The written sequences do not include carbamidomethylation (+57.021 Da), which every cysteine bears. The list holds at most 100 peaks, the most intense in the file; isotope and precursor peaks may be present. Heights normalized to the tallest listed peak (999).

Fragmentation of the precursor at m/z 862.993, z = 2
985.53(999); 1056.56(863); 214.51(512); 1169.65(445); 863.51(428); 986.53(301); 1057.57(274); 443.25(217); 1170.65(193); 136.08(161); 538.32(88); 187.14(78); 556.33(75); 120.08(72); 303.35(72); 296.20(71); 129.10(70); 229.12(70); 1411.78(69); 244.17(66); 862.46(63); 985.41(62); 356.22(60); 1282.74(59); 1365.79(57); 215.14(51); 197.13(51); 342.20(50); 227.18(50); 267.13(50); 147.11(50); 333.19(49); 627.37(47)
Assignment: LTVELIAPIALEEGTR
How sure: 0.90
Share of listed intensity explained: 71% | Order not shown by the fragments: L1-T2, P8-E13, G14-R16
Fragment annotation: {"187.14": "a2", "197.13": "b2-H2O", "215.14": "b2", "227.18": "LI internal", "229.12": "VE internal", "296.20": "b3-H2O", "333.19": "y3", "342.20": "VEL internal", "356.22": "ELI internal", "443.25": "b4", "538.32": "b5-H2O", "556.33": "b5", "985.53": "y9", "986.53": "y9 isotope", "1056.56": "y10", "1057.57": "y10 isotope", "1169.65": "y11", "1170.65": "y11 isotope", "1282.74": "y12", "1411.78": "y13"}

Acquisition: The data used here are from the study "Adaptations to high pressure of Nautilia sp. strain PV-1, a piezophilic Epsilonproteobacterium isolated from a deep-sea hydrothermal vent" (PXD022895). Taxonomy: Nautilia sp. PV-1. Digested with trypsin. Recorded on Q Exactive HF.